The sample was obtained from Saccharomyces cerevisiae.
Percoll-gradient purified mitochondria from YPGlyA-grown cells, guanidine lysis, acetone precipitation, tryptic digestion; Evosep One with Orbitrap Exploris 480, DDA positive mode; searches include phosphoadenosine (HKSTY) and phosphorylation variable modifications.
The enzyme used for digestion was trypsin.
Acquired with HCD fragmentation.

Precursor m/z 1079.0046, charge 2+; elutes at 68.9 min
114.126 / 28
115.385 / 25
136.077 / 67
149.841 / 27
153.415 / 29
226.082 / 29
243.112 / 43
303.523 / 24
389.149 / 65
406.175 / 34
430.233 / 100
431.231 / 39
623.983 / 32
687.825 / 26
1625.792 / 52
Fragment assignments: y4 430.233 | b2 +QN 243.112 | b3 +Y 406.175 | b2-NH3 226.082 | b3-NH3 389.149 | immonium Y 136.077
Top hit: QNYQPDFINMYVDVPGEK (prob. 60%)